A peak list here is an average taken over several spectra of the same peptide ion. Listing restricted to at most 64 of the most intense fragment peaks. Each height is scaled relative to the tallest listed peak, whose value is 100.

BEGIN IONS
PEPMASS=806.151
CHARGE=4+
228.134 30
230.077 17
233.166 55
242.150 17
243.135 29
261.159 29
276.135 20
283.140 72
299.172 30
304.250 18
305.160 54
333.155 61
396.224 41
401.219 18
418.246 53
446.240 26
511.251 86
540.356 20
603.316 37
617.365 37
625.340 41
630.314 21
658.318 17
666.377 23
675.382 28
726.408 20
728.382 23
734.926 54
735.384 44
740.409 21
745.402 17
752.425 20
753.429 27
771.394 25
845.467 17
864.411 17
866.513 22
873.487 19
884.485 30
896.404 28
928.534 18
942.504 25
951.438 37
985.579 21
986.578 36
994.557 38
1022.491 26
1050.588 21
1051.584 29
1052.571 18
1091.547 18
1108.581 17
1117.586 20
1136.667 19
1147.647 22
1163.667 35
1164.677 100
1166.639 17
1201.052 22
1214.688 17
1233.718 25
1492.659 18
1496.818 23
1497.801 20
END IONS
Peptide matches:
  FIDNLPAIFAGTFNHALLEDASEC(cam)SDLLK [strong, 90%]
Monoisotopic mass: 3220.5751 Da
Organism: Escherichia coli
Stretches of unproven order: F1-I2, D3-L5, P6-A7, F9-D20, C24-K29
Marked peaks: a2+ at 233.166; b2+ at 261.159; b5+ at 603.316; y6+ at 735.384; b7+ at 771.394; y7+ at 864.411; b8+ at 884.485; y8+ at 951.438; y9+ at 1022.491; b20-H2O++ at 1091.547

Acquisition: The sample originates from Escherichia coli. For these spectra the fragmentation method was HCD.